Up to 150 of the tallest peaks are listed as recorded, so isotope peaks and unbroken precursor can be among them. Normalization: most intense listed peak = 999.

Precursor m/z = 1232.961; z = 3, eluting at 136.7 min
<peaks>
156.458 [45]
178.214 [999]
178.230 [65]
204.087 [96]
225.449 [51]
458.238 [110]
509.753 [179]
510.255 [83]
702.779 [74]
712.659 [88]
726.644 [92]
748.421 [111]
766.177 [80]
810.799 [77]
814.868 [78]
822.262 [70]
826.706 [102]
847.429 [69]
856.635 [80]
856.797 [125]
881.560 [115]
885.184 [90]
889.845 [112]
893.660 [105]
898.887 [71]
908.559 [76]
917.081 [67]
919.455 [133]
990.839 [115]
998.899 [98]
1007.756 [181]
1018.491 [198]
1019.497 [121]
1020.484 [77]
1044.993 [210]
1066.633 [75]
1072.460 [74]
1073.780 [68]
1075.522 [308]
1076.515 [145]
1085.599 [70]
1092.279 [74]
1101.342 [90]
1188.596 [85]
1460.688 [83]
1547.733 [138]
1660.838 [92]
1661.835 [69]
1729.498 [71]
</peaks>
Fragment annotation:
1075.52,y11
1018.49,y10
509.75,y10^2
1547.73,y16
1019.50,y10 M+1
458.24,y4
1660.84,y17
1188.60,y12
510.26,y10^2 M+1
1460.69,y15
1661.84,y17 M+1
Best match: TASVNFSKAGAAGSLLNFGSGVLSSGQLGPPGPPDAPDR (0.60)
Measured neutral mass: 3695.861 Da

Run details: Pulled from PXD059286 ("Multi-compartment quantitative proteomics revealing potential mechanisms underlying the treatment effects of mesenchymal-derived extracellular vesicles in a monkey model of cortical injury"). Taxon: Macaca mulatta. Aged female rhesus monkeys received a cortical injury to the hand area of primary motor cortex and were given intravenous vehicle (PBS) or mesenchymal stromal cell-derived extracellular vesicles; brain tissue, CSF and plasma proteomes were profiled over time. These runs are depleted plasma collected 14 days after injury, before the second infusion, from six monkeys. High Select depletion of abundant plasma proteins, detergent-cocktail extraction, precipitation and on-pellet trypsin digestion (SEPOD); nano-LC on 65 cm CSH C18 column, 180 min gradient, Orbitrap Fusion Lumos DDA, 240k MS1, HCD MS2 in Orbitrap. Recorded for this sample: material: depleted plasma; health: cortical injury of primary motor cortex; time: 14 days after injury (before second infusion). Protease: trypsin. The spectra come from Orbitrap Fusion Lumos, and fragmentation was by HCD.